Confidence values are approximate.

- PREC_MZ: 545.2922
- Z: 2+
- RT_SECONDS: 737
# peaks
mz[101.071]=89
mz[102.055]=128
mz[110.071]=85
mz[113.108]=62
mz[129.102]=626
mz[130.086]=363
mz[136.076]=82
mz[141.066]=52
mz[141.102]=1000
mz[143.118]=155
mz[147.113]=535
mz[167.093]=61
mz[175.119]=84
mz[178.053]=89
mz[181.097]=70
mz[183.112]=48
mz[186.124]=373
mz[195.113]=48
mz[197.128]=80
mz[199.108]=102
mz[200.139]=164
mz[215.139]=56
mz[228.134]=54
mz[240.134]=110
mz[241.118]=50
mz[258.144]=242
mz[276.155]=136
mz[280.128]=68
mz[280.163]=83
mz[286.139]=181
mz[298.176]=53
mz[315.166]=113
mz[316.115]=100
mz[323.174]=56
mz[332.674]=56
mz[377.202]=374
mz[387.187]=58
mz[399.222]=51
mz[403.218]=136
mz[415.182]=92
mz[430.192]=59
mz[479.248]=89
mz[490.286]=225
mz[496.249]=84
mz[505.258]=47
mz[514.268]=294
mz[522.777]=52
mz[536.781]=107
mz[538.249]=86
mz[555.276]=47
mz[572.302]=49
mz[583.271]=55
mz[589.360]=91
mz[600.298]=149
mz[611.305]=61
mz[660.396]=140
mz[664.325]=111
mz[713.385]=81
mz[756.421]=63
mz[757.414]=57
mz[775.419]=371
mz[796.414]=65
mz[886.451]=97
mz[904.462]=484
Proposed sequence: [Carbamidomethyl]-KEDAVLTEK (85%); or K[Carbamidomethyl]EDAVLTEK (5%)
Mods: carbamidomethylation on the N-terminus; Theoretical neutral mass: 1088.5714 Da; Bonds covered: 8 of 8; Measured neutral mass: 1088.570 Da
Assignments (top candidate): E immonium (102.055) | y1-H2O (129.102) | y1-NH3 (130.086) | y1 (147.113) | b1 (186.124) | int LT-H2O (197.128) | int LT (215.139) | y2-H2O (258.144) | y2 (276.155) | int DAV (286.139) | b2 (315.166) | int EDA (316.115) | y3 (377.202) | int DAVL (399.222) | int EDAV (415.182) | b3 (430.192) | y4 (490.286) | prec-NH3 2+ (536.781) | a5 (572.302) | b5-NH3 (583.271) | y5 (589.360) | b5 (600.298) | y6 (660.396) | b6 (713.385) | y7-H2O (757.414) | y7 (775.419) | b7-H2O (796.414) | y8-H2O (886.451) | y8 (904.462)

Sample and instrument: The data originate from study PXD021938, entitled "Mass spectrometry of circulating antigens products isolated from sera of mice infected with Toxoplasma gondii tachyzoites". Sample details: organism: Mus musculus infected with Toxoplasma gondii; material: serum; treatment: infection with T. gondii RH tachyzoites; time: 60 h post-infection; extract: immunoprecipitation with anti-ESA mouse serum, SDS-PAGE. Digestion enzyme: trypsin. The instrument in this experiment was Q Exactive HF.